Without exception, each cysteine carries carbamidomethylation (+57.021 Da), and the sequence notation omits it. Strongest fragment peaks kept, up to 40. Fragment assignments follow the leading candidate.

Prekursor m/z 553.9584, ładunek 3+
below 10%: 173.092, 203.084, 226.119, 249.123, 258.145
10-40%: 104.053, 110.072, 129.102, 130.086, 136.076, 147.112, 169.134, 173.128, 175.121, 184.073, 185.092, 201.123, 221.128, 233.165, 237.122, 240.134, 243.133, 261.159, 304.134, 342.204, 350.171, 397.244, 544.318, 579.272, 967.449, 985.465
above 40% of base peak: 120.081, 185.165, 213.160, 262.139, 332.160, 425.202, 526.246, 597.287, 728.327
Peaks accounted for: 104.05 -> Imm-M, 120.08 -> Imm-F, 129.10 -> y1-H2O, 130.09 -> y1-NH3, 136.08 -> Imm-Y, 147.11 -> y1, 173.09 -> internal AT, 173.13 -> internal VT-CO, 185.17 -> a2, 201.12 -> internal VT, 203.08 -> internal MA, 213.16 -> b2, 221.13 -> internal TF-CO, 233.17 -> internal FI-CO, 240.13 -> internal IGS-H2O, 249.12 -> internal TF, 258.15 -> internal IGS, 261.16 -> internal FI, 262.14 -> y2, 304.13 -> internal MAT, 332.16 -> internal TTF-H2O, 350.17 -> internal TTF, 397.24 -> b4-H2O, 425.20 -> y3, 526.25 -> y4, 579.27 -> y5-H2O, 597.29 -> y5, 728.33 -> y6, 967.45 -> y9-H2O, 985.47 -> y9
Top candidate: LVTTFIGSLMATYDK
Estimated probability: 99%
Modifications: none
Chemical formula: C76H122N16O23S
Calculated monoisotopic mass: 1658.8589 Da
Precursor mass error: -3.4 ppm
Explained intensity: 86%
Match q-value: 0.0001
Source protein: Fimbrin (fim, Q7RVP7)
Residues: 633-647
Stretches of unproven order: L1-V2, T3-I6, G7-L9

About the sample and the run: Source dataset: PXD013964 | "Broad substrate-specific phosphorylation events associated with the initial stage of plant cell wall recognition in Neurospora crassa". The sample analysed here came from Neurospora crassa. Sample details: strain: FGSC 2489; genotype: wild type; medium: Vogel's salts, pre-grown on 2% sucrose; treatment: glucomannodextrins; dose: 2 mM; time: 2 minute. The protease used was trypsin. The mass spectrometer used for acquisition was Q Exactive.